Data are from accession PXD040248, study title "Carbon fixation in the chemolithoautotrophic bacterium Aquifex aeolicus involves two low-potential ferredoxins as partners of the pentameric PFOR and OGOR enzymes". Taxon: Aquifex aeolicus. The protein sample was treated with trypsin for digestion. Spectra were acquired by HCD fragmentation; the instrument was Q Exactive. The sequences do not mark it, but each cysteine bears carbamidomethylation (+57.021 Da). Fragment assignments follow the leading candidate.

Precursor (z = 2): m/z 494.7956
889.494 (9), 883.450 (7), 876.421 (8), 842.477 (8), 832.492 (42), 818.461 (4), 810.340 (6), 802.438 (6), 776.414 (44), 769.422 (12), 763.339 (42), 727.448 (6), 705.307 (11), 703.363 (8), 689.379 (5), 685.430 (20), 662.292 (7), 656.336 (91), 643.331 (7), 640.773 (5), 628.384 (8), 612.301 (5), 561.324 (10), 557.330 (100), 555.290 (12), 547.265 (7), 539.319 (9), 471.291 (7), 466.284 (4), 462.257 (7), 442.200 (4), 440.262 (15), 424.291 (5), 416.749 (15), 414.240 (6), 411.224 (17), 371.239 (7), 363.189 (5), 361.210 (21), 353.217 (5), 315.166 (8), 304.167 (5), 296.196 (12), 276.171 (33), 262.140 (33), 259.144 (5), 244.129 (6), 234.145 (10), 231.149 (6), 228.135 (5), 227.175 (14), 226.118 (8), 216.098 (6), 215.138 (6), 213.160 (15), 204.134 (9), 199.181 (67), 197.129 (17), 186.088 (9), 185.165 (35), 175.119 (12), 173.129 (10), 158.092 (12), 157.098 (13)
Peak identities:
- 157.098: b2
- 244.129: y2-H2O
- 262.140: y2
- 276.171: a3
- 296.196: PVV internal
- 304.167: b3
- 361.210: y3
- 411.224: PVVD internal
- 416.749: y7(2+)
- 424.291: KPVV internal
- 466.284: y8(2+)
- 539.319: y5-H2O
- 557.330: y5
- 628.384: b6
- 685.430: y6
- 727.448: b7
- 832.492: y7
- 842.477: b8
Best candidate: GVFKPVVDK
Estimated probability: 0.99
Mods: none
Molecular formula: C47H77N11O12
Error: +1.3 ppm
Source protein: Alcohol dehydrogenase (adh1, O67374)
Protein's organism: Aquifex aeolicus
Measured neutral mass: 987.577 Da
Apparently also in the isolation window: VLSQVVESK/2 at m/z 494.79, with b2 213.160, y2 234.145, y3 363.189, y4 462.257, y5 561.324, y6 689.379, y7 776.414, y8 889.494